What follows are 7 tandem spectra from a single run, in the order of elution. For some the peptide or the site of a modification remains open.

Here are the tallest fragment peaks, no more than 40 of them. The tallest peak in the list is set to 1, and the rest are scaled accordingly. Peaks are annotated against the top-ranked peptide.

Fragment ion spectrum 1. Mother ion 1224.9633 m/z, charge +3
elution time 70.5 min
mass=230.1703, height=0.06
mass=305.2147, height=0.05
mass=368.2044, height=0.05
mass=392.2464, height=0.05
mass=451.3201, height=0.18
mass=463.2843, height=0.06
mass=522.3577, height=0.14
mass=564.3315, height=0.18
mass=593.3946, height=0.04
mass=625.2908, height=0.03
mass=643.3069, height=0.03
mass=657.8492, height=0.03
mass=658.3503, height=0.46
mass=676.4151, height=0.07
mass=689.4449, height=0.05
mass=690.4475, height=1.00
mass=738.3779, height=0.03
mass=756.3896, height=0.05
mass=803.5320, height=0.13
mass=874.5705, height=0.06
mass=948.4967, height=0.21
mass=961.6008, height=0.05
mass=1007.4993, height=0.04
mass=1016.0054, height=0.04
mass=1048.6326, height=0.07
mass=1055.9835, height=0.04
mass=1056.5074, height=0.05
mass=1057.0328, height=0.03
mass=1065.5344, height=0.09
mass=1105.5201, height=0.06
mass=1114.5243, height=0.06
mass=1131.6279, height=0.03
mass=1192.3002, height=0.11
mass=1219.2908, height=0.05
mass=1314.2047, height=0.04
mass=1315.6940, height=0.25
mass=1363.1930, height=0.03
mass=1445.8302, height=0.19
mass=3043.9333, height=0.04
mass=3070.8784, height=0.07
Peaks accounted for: 451.3201 = y1 +K(tmtpro), 522.3577 = y2 +A, 593.3946 = y3 +A, 690.4475 = y4 +P, 803.5320 = y5 +L, 874.5705 = y6 +A, 961.6008 = y7 +S, 1048.6326 = y8 +S, 1445.8302 = y12, 1363.1930 = y24 2+, 392.2464 = b1 +(tmtpro)-S, 463.2843 = b2 +A, 564.3315 = b3 +T, 948.4967 = b7, 1114.5243 = b19 2+, 1314.2047 = y24-H3PO4 2+, 1315.6940 = b11-H3PO4, 658.3503 = b11-H3PO4 2+, 1016.0054 = b18-H3PO4 2+, 1055.9835 = b18-H2O 2+, 1065.5344 = b19-H3PO4 2+, 1105.5201 = b19-H2O 2+, 1192.3002 = p-H3PO4 3+, 1219.2908 = p-NH3 3+, 305.2147 = whole tag
Rank 1: (tmtpro)-SATPATDGRAT(ph)PATEESTVPATQSSALPAAK(tmtpro)
Confidence: 0.98
Competing matches: none
Formula: C140[13C]14H257N38[15N]4O58P
Error: +3.8 ppm
Bond coverage: 13 of 30
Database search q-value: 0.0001
Measured neutral mass: 3671.868 Da

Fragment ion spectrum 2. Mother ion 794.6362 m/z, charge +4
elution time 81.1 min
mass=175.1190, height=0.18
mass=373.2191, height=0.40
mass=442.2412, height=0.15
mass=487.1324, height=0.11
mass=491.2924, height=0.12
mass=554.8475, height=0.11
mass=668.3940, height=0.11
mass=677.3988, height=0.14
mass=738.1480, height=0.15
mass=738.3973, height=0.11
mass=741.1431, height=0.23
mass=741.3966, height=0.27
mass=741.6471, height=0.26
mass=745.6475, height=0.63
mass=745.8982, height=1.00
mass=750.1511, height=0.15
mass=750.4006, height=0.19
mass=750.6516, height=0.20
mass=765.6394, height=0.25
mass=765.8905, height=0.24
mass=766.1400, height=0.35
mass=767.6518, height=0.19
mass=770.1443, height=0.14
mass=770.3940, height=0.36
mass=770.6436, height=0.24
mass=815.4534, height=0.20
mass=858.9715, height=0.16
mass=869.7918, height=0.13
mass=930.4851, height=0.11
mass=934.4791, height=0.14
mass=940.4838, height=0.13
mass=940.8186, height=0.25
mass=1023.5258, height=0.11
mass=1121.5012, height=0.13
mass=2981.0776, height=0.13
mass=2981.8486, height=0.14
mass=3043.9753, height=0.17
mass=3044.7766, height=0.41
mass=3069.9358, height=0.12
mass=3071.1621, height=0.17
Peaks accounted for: 175.1190 = y1 +R, 373.2191 = y3 +PT, 554.8475 = b4 2+, 677.3988 = b7 2+ +SAS, 815.4534 = b9 2+ +FE, 858.9715 = b10 2+ +S, 442.2412 = y4-H3PO4, 668.3940 = b7-H2O 2+, 770.1443 = p-H3PO4 4+, 770.3940 = p-H3PO4 4+ 13C, 770.6436 = p-H3PO4 4+ 13C2
Rank 1: (tmtpro)-K(tmtpro)LEESASFESLS(ph)PSSRPDS(ph)PTR
Confidence: 0.40
Competing matches: (tmtpro)-K(tmtpro)LEESASFESLSPSS(ph)RPDS(ph)PTR - 0.25; (tmtpro)-K(tmtpro)LEESASFESLSPS(ph)SRPDS(ph)PTR - 0.25; something else - 0.10
Positional isomers that this scan does not fully resolve.
Measured neutral mass: 3174.516 Da

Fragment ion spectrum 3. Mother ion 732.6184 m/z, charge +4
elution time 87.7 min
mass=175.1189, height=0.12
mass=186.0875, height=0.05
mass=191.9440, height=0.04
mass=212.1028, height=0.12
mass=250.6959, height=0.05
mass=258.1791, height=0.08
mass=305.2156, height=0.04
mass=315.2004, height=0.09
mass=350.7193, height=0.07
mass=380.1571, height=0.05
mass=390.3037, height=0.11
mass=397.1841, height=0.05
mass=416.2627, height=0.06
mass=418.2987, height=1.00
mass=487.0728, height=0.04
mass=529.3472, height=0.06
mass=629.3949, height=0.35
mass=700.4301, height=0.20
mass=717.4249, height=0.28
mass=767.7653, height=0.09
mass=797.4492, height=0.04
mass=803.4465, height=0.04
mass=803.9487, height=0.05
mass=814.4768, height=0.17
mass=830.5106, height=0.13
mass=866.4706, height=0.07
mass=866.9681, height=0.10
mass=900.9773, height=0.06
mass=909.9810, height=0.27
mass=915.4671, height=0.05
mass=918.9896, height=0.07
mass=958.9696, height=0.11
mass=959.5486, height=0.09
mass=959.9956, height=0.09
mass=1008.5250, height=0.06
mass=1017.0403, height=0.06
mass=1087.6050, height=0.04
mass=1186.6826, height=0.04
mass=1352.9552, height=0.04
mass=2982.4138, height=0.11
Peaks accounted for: 175.1189 = y1 +R, 416.2627 = y3 +QI, 529.3472 = y4 +I, 717.4249 = y6 +ST, 830.5106 = y7 +L, 959.5486 = y8 +E, 1087.6050 = y9 +Q, 1186.6826 = y10 +V, 418.2987 = b1 +(tmtpro)-I, 629.3949 = b3 +PN, 700.4301 = b4 +A, 814.4768 = b5 +N, 803.4465 = y14-H3PO4 2+, 915.4671 = y16-H3PO4 2+, 958.9696 = y17-H3PO4 2+, 797.4492 = b5-NH3, 390.3037 = a1, 186.0875 = int NA, 212.1028 = int PN, 397.1841 = int PNAN, 305.2156 = whole tag, 803.9487 = y14-H3PO4 2+ 13C
Rank 1: (tmtpro)-IPNANVSGS(ph)HRGS(ph)VQELSTIQIR
Confidence: 0.75
Competing matches: (tmtpro)-IPNANVS(ph)GSHRGS(ph)VQELSTIQIR - 0.20
Positional isomers that this scan does not fully resolve.
Measured neutral mass: 2926.444 Da

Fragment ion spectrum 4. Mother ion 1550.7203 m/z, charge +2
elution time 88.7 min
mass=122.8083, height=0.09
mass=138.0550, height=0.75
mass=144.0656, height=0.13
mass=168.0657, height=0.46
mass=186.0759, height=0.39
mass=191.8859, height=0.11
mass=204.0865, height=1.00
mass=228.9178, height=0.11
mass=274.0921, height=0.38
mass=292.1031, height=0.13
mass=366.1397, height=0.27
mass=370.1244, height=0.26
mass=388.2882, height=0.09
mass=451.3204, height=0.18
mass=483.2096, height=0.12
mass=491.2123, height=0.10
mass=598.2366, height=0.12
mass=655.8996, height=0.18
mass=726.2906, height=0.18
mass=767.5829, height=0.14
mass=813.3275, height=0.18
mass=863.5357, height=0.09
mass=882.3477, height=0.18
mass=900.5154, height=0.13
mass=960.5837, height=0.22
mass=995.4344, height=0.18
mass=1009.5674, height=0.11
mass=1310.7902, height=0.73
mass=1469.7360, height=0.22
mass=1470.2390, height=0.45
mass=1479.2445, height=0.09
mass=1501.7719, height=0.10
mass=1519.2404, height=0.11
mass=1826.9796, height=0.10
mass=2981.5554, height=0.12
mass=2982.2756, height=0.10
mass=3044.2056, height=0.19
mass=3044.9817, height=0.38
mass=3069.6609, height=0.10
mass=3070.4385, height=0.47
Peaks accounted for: 451.3204 = y1 +K(tmtpro), 863.5357 = y5, 960.5837 = y6 +P, 1310.7902 = y9 +PPR, 1826.9796 = y15-H3PO4, 370.1244 = b3-CH4SO, 483.2096 = b4-CH4SO, 598.2366 = b5-CH4SO, 726.2906 = b6-CH4SO, 813.3275 = b7-CH4SO
Rank 1: (ac)-M(ox)EDIDQSSLVSSSADS(ph)PPRPPPAFK(tmtpro)
Confidence: 0.50
Competing matches: something else - 0.50
Measured neutral mass: 3099.426 Da

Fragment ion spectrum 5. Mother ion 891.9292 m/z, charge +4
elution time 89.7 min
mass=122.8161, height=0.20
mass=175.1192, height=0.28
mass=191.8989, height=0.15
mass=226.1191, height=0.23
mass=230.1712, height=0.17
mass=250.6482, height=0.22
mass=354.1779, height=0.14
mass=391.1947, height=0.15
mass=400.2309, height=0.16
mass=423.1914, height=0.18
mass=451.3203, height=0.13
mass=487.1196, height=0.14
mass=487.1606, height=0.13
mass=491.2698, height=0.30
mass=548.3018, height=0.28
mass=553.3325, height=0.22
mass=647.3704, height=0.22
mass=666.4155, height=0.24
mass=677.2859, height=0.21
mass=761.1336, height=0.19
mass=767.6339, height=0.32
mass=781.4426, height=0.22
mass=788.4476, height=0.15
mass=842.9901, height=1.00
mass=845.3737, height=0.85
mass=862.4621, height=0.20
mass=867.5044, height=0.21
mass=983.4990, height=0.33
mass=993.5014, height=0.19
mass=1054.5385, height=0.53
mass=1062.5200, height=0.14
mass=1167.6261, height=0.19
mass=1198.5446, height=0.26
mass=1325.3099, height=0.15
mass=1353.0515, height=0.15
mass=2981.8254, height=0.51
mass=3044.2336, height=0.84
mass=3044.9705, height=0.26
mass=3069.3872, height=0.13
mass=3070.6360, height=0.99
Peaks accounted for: 175.1192 = y1 +R, 391.1947 = y3 +TD, 677.2859 = y7, 845.3737 = y9 +PA, 423.1914 = y9 2+, 1198.5446 = y12 +PQQ, 993.5014 = y16 2+, 553.3325 = b2 +(tmtpro)-FT, 666.4155 = b3 +I, 781.4426 = b4 +D, 983.4990 = b6 +SD, 1054.5385 = b7 +A, 1167.6261 = b8 +I, 226.1191 = int PAG, 354.1779 = int PQQ, 788.4476 = int PEK(tmtpro)E
Rank 1: (tmtpro)-FTIDSDAISASS(ph)PEK(tmtpro)EPQQPAGGGDTDR
Confidence: 0.65
Competing matches: (tmtpro)-FTIDSDAISAS(ph)SPEK(tmtpro)EPQQPAGGGDTDR - 0.15; (tmtpro)-FTIDSDAIS(ph)ASSPEK(tmtpro)EPQQPAGGGDTDR - 0.10
Positional isomers that this scan does not fully resolve.
Measured neutral mass: 3563.688 Da

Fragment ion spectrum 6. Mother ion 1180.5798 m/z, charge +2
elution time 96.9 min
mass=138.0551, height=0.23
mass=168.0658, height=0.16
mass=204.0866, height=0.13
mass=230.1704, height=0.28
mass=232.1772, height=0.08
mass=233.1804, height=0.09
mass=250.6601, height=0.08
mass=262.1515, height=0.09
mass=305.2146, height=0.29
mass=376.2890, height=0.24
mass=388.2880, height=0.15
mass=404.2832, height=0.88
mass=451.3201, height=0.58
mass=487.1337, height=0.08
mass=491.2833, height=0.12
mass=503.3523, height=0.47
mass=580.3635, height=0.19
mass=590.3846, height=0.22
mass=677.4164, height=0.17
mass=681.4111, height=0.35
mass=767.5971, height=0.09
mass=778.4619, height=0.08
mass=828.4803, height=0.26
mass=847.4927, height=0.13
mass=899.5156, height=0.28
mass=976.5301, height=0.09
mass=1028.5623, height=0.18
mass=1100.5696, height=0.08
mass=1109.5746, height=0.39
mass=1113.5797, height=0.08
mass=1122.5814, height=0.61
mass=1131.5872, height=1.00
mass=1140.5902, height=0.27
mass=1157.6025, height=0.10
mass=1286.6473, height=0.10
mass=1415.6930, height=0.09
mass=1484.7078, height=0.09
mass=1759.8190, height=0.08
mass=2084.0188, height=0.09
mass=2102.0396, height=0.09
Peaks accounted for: 451.3201 = y1 +K(tmtpro), 580.3635 = y2 +E, 681.4111 = y3 +T, 828.4803 = y4 +F, 899.5156 = y5 +A, 1028.5623 = y6 +E, 1157.6025 = y7 +E, 1286.6473 = y8 +E, 1415.6930 = y9 +E, 404.2832 = b1 +(tmtpro)-V, 503.3523 = b2 +V, 590.3846 = b3 +S, 677.4164 = b4 +S, 778.4619 = b5 +T, 1484.7078 = y10-H3PO4, 1759.8190 = y13-H3PO4, 847.4927 = b6-H3PO4, 976.5301 = b7-H3PO4, 376.2890 = a1, 1131.5872 = p-H3PO4 2+, 305.2146 = whole tag
Rank 1: (tmtpro)-VVSSTS(ph)EEEEAFTEK(tmtpro)
Confidence: 0.98
Competing matches: none
Formula: C86[13C]14H161N18[15N]4O40P
Error: +5.1 ppm
Bond coverage: 14 of 14
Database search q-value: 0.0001
Measured neutral mass: 2359.145 Da

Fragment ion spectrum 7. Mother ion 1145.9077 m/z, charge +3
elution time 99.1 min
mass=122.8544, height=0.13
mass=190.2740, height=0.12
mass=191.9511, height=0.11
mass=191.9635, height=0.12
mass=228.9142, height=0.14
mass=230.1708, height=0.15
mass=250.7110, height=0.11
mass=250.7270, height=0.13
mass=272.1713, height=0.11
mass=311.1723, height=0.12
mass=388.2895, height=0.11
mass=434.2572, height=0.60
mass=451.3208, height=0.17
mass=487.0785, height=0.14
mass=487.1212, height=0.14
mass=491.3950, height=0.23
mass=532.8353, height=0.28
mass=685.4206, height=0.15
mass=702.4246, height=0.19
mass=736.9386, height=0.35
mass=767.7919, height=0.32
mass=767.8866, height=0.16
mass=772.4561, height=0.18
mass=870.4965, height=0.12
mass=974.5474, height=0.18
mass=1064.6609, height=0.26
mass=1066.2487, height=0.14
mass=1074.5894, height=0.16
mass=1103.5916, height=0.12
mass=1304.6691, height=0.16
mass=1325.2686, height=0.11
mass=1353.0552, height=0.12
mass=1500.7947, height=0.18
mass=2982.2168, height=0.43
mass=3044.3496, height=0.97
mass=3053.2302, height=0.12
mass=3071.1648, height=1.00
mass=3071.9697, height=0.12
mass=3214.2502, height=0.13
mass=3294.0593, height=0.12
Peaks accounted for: 451.3208 = y1 +K(tmtpro), 685.4206 = y3 +SF, 772.4561 = y4 +S, 974.5474 = y6 +TT, 1103.5916 = y7 +E, 1304.6691 = y9 +SN, 1500.7947 = y11 +PV, 434.2572 = b1 +(tmtpro)-E, 1064.6609 = b4 +PTK(tmtpro), 532.8353 = b4 2+, 702.4246 = b7 2+ +PLE, 736.9386 = b8-H3PO4 2+
Rank 1: (tmtpro)-EPTK(tmtpro)PLES(ph)PTS(ph)PVSNETTSSFK(tmtpro)
Confidence: 0.90
Competing matches: (tmtpro)-EPTK(tmtpro)PLES(ph)PT(ph)SPVSNETTSSFK(tmtpro) - 0.05
Positional isomers that this scan does not fully resolve.
Formula: C126[13C]21H240N28[15N]6O54P2
Error: -2.0 ppm
Bond coverage: 10 of 21
Measured neutral mass: 3434.701 Da

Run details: Sample source (organism): Mus musculus. Recorded for this sample: material: whole brain; time: postnatal day 21; extract: phosphopeptide immunoaffinity enrichment. Protease: trypsin. The fragmentation method was HCD, and the measurements were made on Orbitrap Fusion.